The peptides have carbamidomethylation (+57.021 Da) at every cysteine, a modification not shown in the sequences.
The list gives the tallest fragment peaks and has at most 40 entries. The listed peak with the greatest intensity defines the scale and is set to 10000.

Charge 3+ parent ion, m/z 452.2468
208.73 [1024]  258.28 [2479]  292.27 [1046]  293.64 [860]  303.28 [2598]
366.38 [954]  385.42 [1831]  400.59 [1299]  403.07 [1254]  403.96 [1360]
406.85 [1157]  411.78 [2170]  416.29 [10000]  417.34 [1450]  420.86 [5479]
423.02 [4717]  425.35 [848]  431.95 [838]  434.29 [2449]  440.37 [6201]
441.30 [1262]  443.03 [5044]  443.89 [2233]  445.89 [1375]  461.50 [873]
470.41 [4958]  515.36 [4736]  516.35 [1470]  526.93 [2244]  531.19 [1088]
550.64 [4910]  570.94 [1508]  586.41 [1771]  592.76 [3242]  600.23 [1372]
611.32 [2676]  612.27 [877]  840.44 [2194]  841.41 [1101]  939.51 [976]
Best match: LAHLCSSAVLQR 0.90
PTMs: only the fixed ones
Chemical formula: C57H99N19O17S
Matched intensity: 47%
Bond coverage: 4 of 11
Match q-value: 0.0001
Precursor neutral mass: 1353.719 Da
Order not shown by the fragments: L1-S7, Q11-R12
Fragment annotation:
- y3(2+), 208.73
- y4(2+), 258.28
- y2, 303.28
- b7(2+), 385.42
- b8-H2O(2+), 411.78
- y3, 416.29
- b8(2+), 420.86
- b9(2+), 470.41
- y4, 515.36
- y4 13C, 516.35
- b10(2+), 526.93
- y5, 586.41
- b8, 840.44
- b8 13C, 841.41
- b9, 939.51

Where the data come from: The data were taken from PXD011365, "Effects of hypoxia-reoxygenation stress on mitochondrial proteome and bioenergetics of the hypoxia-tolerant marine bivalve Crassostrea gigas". Species sampled: Magallana gigas. enzyme=trypsin. Fragment tolerance: 0.5 m/z.